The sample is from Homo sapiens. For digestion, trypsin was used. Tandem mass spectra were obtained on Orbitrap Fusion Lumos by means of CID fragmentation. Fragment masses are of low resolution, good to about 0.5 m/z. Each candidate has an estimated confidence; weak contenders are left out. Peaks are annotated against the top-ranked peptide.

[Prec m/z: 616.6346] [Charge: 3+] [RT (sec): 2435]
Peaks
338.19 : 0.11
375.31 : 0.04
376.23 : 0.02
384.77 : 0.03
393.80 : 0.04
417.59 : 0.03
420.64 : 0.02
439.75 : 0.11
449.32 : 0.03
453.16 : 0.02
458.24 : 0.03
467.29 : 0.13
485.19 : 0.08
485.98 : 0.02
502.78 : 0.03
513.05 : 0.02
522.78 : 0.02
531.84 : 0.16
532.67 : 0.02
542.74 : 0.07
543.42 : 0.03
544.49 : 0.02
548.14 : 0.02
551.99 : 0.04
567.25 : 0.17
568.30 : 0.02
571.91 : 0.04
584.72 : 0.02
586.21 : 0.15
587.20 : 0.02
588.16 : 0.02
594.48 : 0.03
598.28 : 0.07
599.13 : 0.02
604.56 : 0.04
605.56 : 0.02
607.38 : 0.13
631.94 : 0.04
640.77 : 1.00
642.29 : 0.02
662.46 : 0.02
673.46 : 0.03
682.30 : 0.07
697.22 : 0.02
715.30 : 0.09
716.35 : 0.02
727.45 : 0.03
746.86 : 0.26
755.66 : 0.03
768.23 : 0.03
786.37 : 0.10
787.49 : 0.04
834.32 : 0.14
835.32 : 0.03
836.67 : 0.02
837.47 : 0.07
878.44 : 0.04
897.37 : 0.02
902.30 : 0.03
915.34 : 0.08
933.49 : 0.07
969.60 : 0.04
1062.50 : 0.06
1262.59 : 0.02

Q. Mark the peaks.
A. 338.19 (y2 +YR), 485.19 (y3 +M(+15.99)), 586.21 (y4 +T), 715.30 (y5 +E), 786.37 (y6 +A), 393.80 (y6^2), 915.34 (y7 +E), 834.32 (b5), 933.49 (b6 +V), 467.29 (b6^2), 1062.50 (b7 +E), 531.84 (b7^2), 567.25 (b8^2 +A), 1262.59 (b9 +E), 631.94 (b9^2), 682.30 (b10^2 +T), 837.47 (b12^2 +M(+15.99)Y), 897.37 (y7-18), 746.86 (b11-18^2), 587.20 (y4 13C), 716.35 (y5 13C), 787.49 (y6 13C), 835.32 (b5 13C)

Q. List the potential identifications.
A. (+229.16)-VWFGDVEAETM(+15.99)YR - 99%